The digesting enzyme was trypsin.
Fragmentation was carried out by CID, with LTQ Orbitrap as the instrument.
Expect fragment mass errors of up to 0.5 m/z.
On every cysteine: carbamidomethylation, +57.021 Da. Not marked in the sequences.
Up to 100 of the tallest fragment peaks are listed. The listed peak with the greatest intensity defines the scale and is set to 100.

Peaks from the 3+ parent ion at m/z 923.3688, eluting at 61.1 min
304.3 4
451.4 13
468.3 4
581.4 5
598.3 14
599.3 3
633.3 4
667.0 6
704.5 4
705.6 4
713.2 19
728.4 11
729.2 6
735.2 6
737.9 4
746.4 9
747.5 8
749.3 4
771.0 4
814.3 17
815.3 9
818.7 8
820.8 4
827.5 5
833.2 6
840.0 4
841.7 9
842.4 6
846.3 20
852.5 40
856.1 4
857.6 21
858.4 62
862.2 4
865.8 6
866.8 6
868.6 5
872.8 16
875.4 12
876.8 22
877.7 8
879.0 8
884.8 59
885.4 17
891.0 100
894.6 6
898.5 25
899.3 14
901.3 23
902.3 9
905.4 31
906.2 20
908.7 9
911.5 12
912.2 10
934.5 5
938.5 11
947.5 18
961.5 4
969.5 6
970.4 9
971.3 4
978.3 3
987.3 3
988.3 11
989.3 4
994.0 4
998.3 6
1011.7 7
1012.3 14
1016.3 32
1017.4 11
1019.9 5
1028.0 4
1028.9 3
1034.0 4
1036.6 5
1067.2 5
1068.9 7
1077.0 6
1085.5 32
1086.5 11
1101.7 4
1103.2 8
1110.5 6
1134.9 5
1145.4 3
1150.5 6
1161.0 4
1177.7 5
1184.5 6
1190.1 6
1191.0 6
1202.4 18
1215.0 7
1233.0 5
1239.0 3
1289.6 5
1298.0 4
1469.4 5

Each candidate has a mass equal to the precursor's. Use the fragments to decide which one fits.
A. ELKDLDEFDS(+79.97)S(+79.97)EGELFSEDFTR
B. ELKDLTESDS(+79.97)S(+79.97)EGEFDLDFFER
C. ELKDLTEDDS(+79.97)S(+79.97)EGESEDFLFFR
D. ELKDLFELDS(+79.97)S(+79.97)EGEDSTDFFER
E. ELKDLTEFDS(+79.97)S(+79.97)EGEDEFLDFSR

Choose D, ELKDLFELDS(+79.97)S(+79.97)EGEDSTDFFER.

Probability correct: 0.99
Ion assignments:
y4	598.3
y5 +D	713.2
y6 +T	814.3
y7 +S	901.3
y8 +D	1016.3
y9 +E	1145.4
y10 +G	1202.4
y13(2+) +S(+79.97)S(+79.97)E	833.2
y15(2+) +LD	947.5
y16(2+) +E	1012.3
y17(2+) +F	1085.5
b6	746.4
b7 +E	875.4
b8 +L	988.3
b14(2+)	876.8
b20(2+)	1233.0
y8-18	998.3
y14-98(2+)	841.7
y15-98(2+)	898.5
y15-18(2+)	938.5
b6-18	728.4
b7-17	858.4
b8-18	970.4
b15-98(2+)	885.4
b19-98(2+)	1110.5
precursor-98(3+)	891.0
b6-18 13C	729.2
y6 13C	815.3
y7 13C	902.3
b8-18 13C	971.3
b8 13C	989.3
y8 13C	1017.4